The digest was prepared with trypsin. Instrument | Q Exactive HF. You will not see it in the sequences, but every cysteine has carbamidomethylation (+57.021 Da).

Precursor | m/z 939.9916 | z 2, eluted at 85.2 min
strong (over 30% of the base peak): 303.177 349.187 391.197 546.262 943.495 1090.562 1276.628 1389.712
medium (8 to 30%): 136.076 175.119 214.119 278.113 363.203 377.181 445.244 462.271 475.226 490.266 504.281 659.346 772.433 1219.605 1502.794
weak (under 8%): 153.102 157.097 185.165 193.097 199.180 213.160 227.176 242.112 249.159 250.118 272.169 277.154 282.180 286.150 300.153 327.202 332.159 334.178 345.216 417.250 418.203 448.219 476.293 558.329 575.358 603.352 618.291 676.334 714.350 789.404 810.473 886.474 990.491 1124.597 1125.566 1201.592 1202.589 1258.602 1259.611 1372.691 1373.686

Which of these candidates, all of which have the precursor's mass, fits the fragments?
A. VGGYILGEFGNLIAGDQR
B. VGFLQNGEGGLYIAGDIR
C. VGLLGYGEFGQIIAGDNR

Option: A; peptide: VGGYILGEFGNLIAGDQR. Series b and y, matched ions: 19 for A, 4 for B and 9 for C.

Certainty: 99%
Peak annotations: {"175.119": "y1", "303.177": "y2", "418.203": "y3", "475.226": "y4", "546.262": "y5", "659.346": "y6", "772.433": "y7", "886.474": "y8", "943.495": "y9", "1090.562": "y10", "1219.605": "y11", "1276.628": "y12", "1389.712": "y13", "1502.794": "y14", "157.097": "b2", "214.119": "b3", "377.181": "b4", "490.266": "b5", "603.352": "b6", "286.150": "y2-NH3", "1201.592": "y11-H2O", "1202.589": "y11-NH3", "1259.611": "y12-NH3", "1372.691": "y13-NH3", "349.187": "a4", "462.271": "a5", "575.358": "a6", "199.180": "int IL-CO", "227.176": "int IL", "249.159": "int YI-CO", "277.154": "int YI", "278.113": "int GGY", "300.153": "int LGE", "334.178": "int GYI", "391.197": "int GGYI", "136.076": "imm. Y", "1373.686": "y13-NH3 isotope"}